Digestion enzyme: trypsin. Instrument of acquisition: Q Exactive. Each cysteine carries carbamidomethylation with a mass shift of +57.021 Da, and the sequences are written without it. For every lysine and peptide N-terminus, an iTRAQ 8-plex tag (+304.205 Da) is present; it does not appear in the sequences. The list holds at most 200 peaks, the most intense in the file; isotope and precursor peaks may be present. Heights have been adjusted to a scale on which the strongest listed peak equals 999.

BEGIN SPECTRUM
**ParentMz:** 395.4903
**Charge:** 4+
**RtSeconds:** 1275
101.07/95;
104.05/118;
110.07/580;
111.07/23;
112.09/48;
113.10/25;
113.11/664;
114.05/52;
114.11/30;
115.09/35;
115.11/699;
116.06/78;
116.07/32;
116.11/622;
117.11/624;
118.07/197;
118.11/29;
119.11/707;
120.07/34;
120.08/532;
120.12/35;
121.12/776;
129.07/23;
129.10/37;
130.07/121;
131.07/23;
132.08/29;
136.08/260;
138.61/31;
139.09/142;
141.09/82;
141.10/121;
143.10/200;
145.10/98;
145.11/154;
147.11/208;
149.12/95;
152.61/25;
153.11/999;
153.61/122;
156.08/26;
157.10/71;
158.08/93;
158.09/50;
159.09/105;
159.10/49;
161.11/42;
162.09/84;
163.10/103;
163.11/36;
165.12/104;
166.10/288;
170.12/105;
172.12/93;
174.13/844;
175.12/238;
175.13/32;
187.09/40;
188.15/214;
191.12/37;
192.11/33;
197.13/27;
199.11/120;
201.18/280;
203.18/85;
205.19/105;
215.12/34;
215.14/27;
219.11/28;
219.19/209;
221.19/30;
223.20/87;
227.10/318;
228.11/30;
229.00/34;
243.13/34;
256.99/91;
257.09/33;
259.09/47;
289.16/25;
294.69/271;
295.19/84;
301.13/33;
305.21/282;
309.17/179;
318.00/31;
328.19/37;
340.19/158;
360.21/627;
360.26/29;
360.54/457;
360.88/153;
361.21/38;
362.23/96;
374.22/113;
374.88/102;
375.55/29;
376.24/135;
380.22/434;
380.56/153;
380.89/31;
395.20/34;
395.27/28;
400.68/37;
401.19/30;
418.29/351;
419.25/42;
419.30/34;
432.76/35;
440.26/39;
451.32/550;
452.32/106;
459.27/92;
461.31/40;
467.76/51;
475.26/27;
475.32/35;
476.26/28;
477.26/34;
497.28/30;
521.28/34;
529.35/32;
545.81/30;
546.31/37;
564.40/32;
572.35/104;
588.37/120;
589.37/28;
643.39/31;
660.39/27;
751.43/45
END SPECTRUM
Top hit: IAPELYHK (prob. 0.99)
PTMs: only the fixed ones | Elemental formula: C60[13C]14H119N17[15N]2O18 | Calculated mass: 1577.9391 Da | Precursor error: -4.4 ppm | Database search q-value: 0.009 | Residues the ladder does not order: none
Peak assignments: 110.07 [immonium H]; 111.07 [immonium H M+1]; 113.11 [reporter]; 114.11 [reporter]; 115.11 [reporter]; 116.11 [reporter]; 117.11 [reporter]; 118.11 [reporter]; 119.11 [reporter]; 120.12 [reporter]; 121.12 [reporter]; 136.08 [immonium Y]; 294.69 [y2++]; 295.19 [y2++ M+1]; 305.21 [intact tag]; 418.29 [b1]; 419.30 [b1 M+1]; 432.76 [y4++]; 451.32 [y1]; 452.32 [y1 M+1]; 497.28 [y5++]; 545.81 [y6++]; 546.31 [y6++ M+1]; 588.37 [y2]; 589.37 [y2 M+1]; 751.43 [y3]